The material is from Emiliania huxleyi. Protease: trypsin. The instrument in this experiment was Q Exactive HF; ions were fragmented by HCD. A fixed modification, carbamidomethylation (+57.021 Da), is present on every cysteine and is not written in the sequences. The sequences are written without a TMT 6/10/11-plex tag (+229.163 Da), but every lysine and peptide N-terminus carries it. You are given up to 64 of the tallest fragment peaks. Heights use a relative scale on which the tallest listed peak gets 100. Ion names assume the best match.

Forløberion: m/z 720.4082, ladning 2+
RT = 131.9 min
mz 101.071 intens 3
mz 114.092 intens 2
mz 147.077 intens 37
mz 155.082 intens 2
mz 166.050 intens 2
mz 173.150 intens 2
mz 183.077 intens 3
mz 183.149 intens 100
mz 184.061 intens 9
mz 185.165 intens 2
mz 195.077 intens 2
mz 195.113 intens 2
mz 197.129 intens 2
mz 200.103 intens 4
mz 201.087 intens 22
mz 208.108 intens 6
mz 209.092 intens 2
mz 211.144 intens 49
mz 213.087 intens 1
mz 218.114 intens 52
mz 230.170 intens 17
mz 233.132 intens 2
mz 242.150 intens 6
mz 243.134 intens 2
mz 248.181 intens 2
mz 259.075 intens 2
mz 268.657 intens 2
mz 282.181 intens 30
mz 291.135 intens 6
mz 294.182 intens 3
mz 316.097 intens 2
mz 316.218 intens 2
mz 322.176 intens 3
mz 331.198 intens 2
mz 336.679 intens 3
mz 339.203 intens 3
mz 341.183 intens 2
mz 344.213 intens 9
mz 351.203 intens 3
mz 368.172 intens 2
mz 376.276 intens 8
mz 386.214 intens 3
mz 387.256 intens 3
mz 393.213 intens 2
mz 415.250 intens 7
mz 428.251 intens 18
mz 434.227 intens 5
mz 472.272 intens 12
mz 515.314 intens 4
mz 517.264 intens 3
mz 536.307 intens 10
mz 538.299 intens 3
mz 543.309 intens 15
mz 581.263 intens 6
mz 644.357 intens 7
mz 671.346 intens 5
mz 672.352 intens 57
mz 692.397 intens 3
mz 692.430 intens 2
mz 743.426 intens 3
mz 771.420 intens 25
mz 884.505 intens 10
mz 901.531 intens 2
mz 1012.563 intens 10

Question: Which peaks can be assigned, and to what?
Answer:
* 101.07 = immonium Q
* 147.08 = y1+
* 183.15 = internal-PI-CO
* 200.10 = y2-H2O+
* 201.09 = y2-NH3+
* 211.14 = internal-PI
* 218.11 = y2+
* 230.17 = cleaved tag
* 242.15 = internal-LQ
* 282.18 = internal-PIA
* 316.22 = a1+
* 331.20 = y3+
* 339.20 = internal-LQP
* 344.21 = b1+
* 387.26 = a2+
* 415.25 = b2+
* 428.25 = y4+
* 472.27 = b3+
* 515.31 = a4+
* 543.31 = b4+
* 644.36 = a5+
* 672.35 = b5+
* 743.43 = a6+
* 771.42 = b6+
* 884.51 = b7+
* 1012.56 = b8+

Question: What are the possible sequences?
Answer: NAGAEVLQPIAQ
Probability: 99%

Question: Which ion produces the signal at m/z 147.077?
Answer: The m/z 147.077 peak is y1+, meaning the last residue (Q), charge 1+.

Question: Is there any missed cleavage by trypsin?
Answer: Zero.